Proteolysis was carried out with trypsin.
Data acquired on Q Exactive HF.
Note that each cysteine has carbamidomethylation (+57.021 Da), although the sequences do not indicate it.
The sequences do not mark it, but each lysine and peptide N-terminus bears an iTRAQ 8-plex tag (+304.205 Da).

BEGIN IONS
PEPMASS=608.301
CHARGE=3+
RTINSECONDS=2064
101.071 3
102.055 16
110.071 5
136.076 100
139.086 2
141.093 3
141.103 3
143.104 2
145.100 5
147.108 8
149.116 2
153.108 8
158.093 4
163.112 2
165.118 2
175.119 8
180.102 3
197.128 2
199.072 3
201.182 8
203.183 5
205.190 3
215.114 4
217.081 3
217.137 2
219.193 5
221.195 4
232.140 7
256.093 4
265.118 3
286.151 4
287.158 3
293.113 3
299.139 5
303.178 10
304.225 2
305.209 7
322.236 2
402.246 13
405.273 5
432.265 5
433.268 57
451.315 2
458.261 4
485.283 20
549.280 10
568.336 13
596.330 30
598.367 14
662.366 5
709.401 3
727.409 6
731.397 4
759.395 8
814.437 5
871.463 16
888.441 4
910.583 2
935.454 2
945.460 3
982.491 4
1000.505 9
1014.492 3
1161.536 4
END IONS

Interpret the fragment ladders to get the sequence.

With a charge of 3+, the precursor at m/z 608.301 amounts to 1821.881 Da as a neutral molecule.

y fragments, read from the C-terminus, starting with one water and one proton (19.018):
y1 175.119: +156.101 = R
y2 232.140: +57.021 = G
y3 303.178: +71.038 = A
y4 402.246: +99.068 = V
y5 549.280: +147.034 = M(+15.99)
y6 662.366: +113.086 = L/I
y? 935.454: +273.088 = a gap, left open
Gap from the last y ion to MH+: 887.43 = a gap, left open

b ladder as read from the N-terminus, with a proton (1.007) as the base:
b1 433.268: +432.261 = Q with the terminal +304.21
b2 596.330: +163.062 = Y
b3 759.395: +163.065 = Y
b4 888.441: +129.046 = E
b5 945.460: +57.019 = G
b7 1161.536: +216.076 = a gap (could be D + T, or E + S, in either order)

From these steps alone: QYYEG[216.076]LM(ox)VAGR. Mass does not tell L from I, so L stands for either.

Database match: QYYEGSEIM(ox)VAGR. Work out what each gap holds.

- SE: calculated 216.075, observed 216.076
Its calculated mass is 1821.887 Da, and the precursor gives 1821.881.

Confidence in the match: 0.99
Marked peaks: 101.071 is imm(Q); 102.055 is imm(E); 136.076 is imm(Y); 158.093 is y1-NH3; 175.119 is y1; 199.072 is int SE-H2O; 215.114 is y2-NH3; 217.081 is int SE; 232.140 is y2; 265.118 is int YE-CO; 286.151 is y3-NH3; 293.113 is int YE; 303.178 is y3; 402.246 is y4; 405.273 is a1; 433.268 is b1; 485.283 is y5-CH4SO; 549.280 is y5; 568.336 is a2; 596.330 is b2; 598.367 is y6-CH4SO; 662.366 is y6; 727.409 is y7-CH4SO; 731.397 is a3; 759.395 is b3; 814.437 is y8-CH4SO; 871.463 is y9-CH4SO; 888.441 is b4; 935.454 is y9; 945.460 is b5; 1000.505 is y10-CH4SO; 1014.492 is b6-H2O; 1161.536 is b7